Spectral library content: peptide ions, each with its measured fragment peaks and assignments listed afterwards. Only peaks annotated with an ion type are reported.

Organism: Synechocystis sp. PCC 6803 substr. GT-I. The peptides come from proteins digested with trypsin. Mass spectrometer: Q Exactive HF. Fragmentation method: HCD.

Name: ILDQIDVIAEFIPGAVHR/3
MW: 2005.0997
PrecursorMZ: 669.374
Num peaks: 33
155.082 13 int(PG)
175.119 68 y1
199.181 123 a2
201.087 22 int(AE)
227.175 59 b2
233.163 12 int(FI-CO)
244.093 54 int(DQ)
261.161 14 int(FI)
312.178 14 y2
314.172 13 int(IAE)
318.683 269 y6++
328.186 48 int(IDV)
342.202 17 b3
357.177 61 int(LDQ)
399.223 14 int(DVIA)
411.246 12 y3
470.261 20 b4
472.204 18 int(DQID)
482.283 26 y4
539.306 106 y5
583.342 21 b5
619.334 18 y6-NH3
636.358 999 y6
698.371 27 b6
749.441 68 y7
797.441 117 b7
896.514 88 y8
910.523 52 b8
981.558 55 b9
1025.556 84 y9
1096.594 93 y10
1110.599 57 b10
1209.675 43 y11
ID confidence: high, 99%

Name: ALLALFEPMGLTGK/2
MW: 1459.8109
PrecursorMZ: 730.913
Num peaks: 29
120.081 286 imm F
157.134 371 a2
185.129 805 b2
199.181 65 int(LL-CO)
204.135 57 y2
227.175 80 int(LL)
233.165 49 int(LF-CO)
249.124 52 int(FE-CO)
261.160 44 int(LF)
277.119 60 int(FE)
298.213 806 b3
305.182 184 y3
332.197 39 int(ALF)
341.255 135 a4
369.250 565 b4
399.206 53 int(PMGL)
418.266 47 y4
454.339 79 a5
475.288 179 y5
482.334 73 b5
500.255 68 int(PMGLT)
685.371 71 y7-H2O
703.381 999 y7
814.413 157 y8-H2O
832.424 299 y8
979.493 796 y9
1092.577 415 y10
1163.614 341 y11
1276.699 89 y12
ID confidence: high, 99%

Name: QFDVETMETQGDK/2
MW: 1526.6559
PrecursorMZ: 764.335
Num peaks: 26
120.081 126 imm F
129.102 110 y1-H2O
147.113 104 y1
248.139 431 a2
258.124 157 b2-H2O
259.108 258 b2-NH3
276.134 177 b2
319.161 249 y3
373.151 272 b3-H2O
374.134 381 b3-NH3
391.161 184 b3
447.220 132 y4
472.218 101 b4-H2O
473.203 188 b4-NH3
548.269 356 y5
601.262 102 b5-H2O
602.251 104 b5-NH3
677.311 280 y6
755.332 999 precursor-H2O++
808.351 342 y7
909.399 786 y8
1020.432 264 y9-H2O
1038.443 809 y9
1137.512 270 y10
1252.537 556 y11
1399.606 94 y12
ID confidence: high, 99%

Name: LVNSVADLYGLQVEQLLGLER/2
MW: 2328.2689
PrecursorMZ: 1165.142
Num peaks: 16
175.119 234 y1
213.160 95 b2
396.223 88 b4-H2O
414.234 76 b4
474.267 311 y4
495.293 105 b5-H2O
828.494 110 y7
957.537 252 y8
1056.602 109 y9
1184.659 387 y10
1297.747 261 y11
1354.770 882 y12
1517.829 999 y13
1630.917 167 y14
1745.944 269 y15
1816.983 689 y16
ID confidence: high, 99%

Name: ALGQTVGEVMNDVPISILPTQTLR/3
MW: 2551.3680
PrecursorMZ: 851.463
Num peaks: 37
183.149 222 int(PI-CO)
185.129 20 b2
186.124 24 y3-H2O++
201.124 24 int(TV)
211.144 123 int(PI)
230.077 28 int(ND)
280.165 306 int(PIS-H2O)
298.176 212 int(PIS)
329.147 43 int(NDV)
358.208 88 y6++
361.117 81 int(MND)
370.210 23 b4
411.260 85 int(PISI)
414.751 23 y7++
460.186 57 int(VMND)
524.346 25 int(PISIL)
552.314 31 b6-H2O
570.324 91 b6
619.877 124 y11++
697.398 21 y6-H2O
698.383 16 y6-NH3
715.410 999 y6
738.378 30 b8-H2O
756.388 60 b8
828.493 410 y7
837.447 26 b9-H2O
838.447 26 b9-H2O isotope
855.457 104 b9
941.575 178 y8
986.497 22 b10
1028.609 457 y9
1141.701 116 y10
1215.569 203 b12
1238.747 689 y11
1296.631 31 b13-H2O
1297.618 68 b13-NH3
1314.638 198 b13
ID confidence: high, 99%